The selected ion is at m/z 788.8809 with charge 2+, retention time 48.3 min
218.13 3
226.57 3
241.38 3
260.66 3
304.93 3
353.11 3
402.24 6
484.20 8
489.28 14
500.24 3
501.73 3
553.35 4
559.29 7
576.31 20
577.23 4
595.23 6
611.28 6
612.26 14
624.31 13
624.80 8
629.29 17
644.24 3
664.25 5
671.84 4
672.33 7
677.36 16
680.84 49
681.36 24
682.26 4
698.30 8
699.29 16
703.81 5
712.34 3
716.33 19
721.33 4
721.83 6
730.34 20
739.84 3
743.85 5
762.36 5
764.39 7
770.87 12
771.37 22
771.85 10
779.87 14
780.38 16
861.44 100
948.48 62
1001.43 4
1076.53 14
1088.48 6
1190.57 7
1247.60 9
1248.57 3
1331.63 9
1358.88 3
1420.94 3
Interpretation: SELGNQSPSTSSRQV (very strong, 99%)
PTMs: none
Chemical formula: C62H105N21O27
Monoisotopic mass: 1575.7489 Da
Intensity explained: 76%
Precursor neutral mass: 1575.747 Da
Ions assigned: y8 = 861.44, y9 = 948.48, y13++ = 680.84, b14++ = 730.34, y5 = 576.31, b7 = 716.33, b6 = 629.29, prec-NH3++ = 780.38, b7-NH3 = 699.29, y6 = 677.36, y4 = 489.28, prec-H2O++ = 779.87, b6-NH3 = 612.26, y10 = 1076.53, y12++ = 624.31, y12 = 1247.60, b13 = 1331.63, b5-NH3 = 484.20, b7-H2O = 698.30, y5-NH3 = 559.29, y7 = 764.39, y13-NH3++ = 672.33, y11 = 1190.57, b6-H2O = 611.28, b14-NH3++ = 721.83, b11 = 1088.48, y3 = 402.24, b14-H2O++ = 721.33, y13-H2O++ = 671.84

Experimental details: The material is from Homo sapiens. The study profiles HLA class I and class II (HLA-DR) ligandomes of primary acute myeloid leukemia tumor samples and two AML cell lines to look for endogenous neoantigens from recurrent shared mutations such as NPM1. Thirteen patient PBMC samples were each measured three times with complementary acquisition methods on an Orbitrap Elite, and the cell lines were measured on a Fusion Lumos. Sample conditions: material: peripheral blood mononuclear cells; clinical group: acute myeloid leukemia; extract: HLA-bound peptides (immunoprecipitation). The spectra come from peptides that were not subjected to protease digestion. Peptides were fragmented with CID.